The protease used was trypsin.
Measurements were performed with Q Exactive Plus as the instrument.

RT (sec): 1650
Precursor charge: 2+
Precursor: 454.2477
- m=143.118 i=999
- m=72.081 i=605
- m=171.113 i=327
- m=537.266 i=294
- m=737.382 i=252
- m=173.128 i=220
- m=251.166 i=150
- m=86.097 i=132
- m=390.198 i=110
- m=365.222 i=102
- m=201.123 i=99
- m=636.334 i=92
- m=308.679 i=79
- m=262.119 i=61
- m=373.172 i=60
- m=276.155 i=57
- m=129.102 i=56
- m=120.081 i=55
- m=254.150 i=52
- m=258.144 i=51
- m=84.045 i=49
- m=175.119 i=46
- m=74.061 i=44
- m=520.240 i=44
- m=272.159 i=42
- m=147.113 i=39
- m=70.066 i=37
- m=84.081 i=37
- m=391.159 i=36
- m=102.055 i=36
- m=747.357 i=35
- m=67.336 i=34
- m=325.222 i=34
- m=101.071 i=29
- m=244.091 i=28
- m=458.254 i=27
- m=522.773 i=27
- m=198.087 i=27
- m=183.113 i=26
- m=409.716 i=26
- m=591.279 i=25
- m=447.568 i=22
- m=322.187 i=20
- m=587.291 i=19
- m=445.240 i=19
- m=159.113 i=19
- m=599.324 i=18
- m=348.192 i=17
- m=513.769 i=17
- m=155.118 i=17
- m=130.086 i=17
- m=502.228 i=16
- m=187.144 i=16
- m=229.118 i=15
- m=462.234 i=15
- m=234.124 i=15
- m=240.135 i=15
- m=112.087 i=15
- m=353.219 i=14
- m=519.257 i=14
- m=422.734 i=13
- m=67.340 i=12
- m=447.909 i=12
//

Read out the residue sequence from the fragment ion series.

Neutral mass 906.481 Da (precursor m/z 454.2477, 2+).

y series | from C-terminus | start H2O + H+ (19.018):
y1 147.113: +128.095 = K
y2 276.155: +129.042 = E
y3 390.198: +114.043 = N
y4 537.266: +147.068 = F
y5 636.334: +99.068 = V
y6 737.382: +101.048 = T
Gap from the last y ion to MH+: 170.11 = a mass that would fit A + V, or G + L/I

With a proton (1.007) as the starting point, the b ladder from the N-terminus reads:
b2 171.113: +170.106 = a mass that would fit A + V, or G + L/I
b3 272.159: +101.046 = T

Sequence with mass gaps: <gap 170.106>TVFNEK.

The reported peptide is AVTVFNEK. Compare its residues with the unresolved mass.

170.106: AV, 170.106 by calculation
Peptide mass: 906.481 Da (calculated).

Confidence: 0.99
Interpreted peaks:
* 72.081 = imm(V)
* 74.061 = imm(T)
* 84.045 = imm(E-H2O)
* 84.081 = imm(K-NH3)
* 102.055 = imm(E)
* 120.081 = imm(F)
* 129.102 = y1-H2O
* 130.086 = y1-NH3
* 143.118 = a2
* 147.113 = y1
* 171.113 = b2
* 173.128 = internal VT-CO
* 183.113 = internal VT-H2O
* 201.123 = internal VT
* 234.124 = internal FN-CO
* 244.091 = internal NE
* 254.150 = b3-H2O
* 258.144 = y2-H2O
* 262.119 = internal FN
* 272.159 = b3
* 276.155 = y2
* 348.192 = internal TVF
* 353.219 = b4-H2O
* 373.172 = y3-NH3
* 390.198 = y3
* 391.159 = internal FNE
* 445.240 = precursor-H2O²⁺
* 462.234 = internal TVFN
* 519.257 = y4-H2O
* 520.240 = y4-NH3
* 537.266 = y4
* 636.334 = y5
* 737.382 = y6